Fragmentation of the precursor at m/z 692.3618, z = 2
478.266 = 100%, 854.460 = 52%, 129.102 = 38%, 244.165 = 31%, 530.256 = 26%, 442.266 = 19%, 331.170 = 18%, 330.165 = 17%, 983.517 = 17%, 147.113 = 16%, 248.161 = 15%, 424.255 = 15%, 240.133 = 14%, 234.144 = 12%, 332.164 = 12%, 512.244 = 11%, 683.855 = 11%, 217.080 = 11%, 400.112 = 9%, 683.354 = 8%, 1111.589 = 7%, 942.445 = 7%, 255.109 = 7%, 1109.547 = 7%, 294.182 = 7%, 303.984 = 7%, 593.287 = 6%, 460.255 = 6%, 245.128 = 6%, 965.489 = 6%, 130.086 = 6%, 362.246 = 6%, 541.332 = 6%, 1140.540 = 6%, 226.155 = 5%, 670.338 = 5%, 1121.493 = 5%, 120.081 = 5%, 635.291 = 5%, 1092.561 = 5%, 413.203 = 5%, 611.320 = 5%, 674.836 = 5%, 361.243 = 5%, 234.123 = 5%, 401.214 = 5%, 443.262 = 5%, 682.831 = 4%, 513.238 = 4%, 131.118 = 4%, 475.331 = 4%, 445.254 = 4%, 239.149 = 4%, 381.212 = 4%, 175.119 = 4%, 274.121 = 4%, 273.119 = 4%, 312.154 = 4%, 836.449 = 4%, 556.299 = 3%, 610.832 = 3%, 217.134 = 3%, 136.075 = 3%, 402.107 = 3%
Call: GSQKEPSEVPTPK (confidence 0.99)
Mods: none; Calculated monoisotopic mass: 1382.7042 Da; Precursor mass error: +3.5 ppm; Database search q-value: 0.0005; Protein: High mobility group protein HMG-I/HMG-Y (HMGA1, P17096); Peptide ends: one end was not made by the enzyme; Order taken from the database: G1-Q3, P6-E8, P10-T11
Matched peaks:
478.266 = 100% "unassigned", 854.460 = 52% "y8", 129.102 = 38% "y1-H2O", 244.165 = 31% "y2", 530.256 = 26% "b5", 442.266 = 19% "y4", 331.170 = 18% "unassigned", 330.165 = 17% "unassigned", 983.517 = 17% "unassigned", 147.113 = 16% "y1", 248.161 = 15% "unassigned", 424.255 = 15% "y4-H2O", 240.133 = 14% "unassigned", 234.144 = 12% "unassigned", 332.164 = 12% "unassigned", 512.244 = 11% "b5-H2O", 683.855 = 11% "p-H2O^2+i", 217.080 = 11% "internal-SE", 400.112 = 9% "unassigned", 683.354 = 8% "p-H2O^2", 1111.589 = 7% "y10", 942.445 = 7% "b9", 255.109 = 7% "b3-H2O", 1109.547 = 7% "unassigned", 294.182 = 7% "unassigned", 303.984 = 7% "unassigned", 593.287 = 6% "unassigned", 460.255 = 6% "unassigned", 245.128 = 6% "unassigned", 965.489 = 6% "y9-H2O", 130.086 = 6% "y1-NH3", 362.246 = 6% "unassigned", 541.332 = 6% "y5", 1140.540 = 6% "unassigned", 226.155 = 5% "y2-H2O", 670.338 = 5% "unassigned", 1121.493 = 5% "unassigned", 120.081 = 5% "unassigned", 635.291 = 5% "unassigned", 1092.561 = 5% "unassigned", 413.203 = 5% "internal-PSEV", 611.320 = 5% "unassigned", 674.836 = 5% "unassigned", 361.243 = 5% "unassigned", 234.123 = 5% "unassigned", 401.214 = 5% "b4", 443.262 = 5% "unassigned", 682.831 = 4% "unassigned", 513.238 = 4% "unassigned", 131.118 = 4% "unassigned", 475.331 = 4% "unassigned", 445.254 = 4% "unassigned", 239.149 = 4% "unassigned", 381.212 = 4% "unassigned", 175.119 = 4% "unassigned", 274.121 = 4% "unassigned", 273.119 = 4% "b3", 312.154 = 4% "unassigned", 836.449 = 4% "y8-H2O", 556.299 = 3% "y10^2", 610.832 = 3% "unassigned", 217.134 = 3% "unassigned", 136.075 = 3% "unassigned", 402.107 = 3% "unassigned"

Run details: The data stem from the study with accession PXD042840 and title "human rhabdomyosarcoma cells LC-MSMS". Organism: Homo sapiens. Recorded for this sample: run type: blank. The protease used was trypsin. MS2 spectra: HCD, acquired on Q Exactive HF.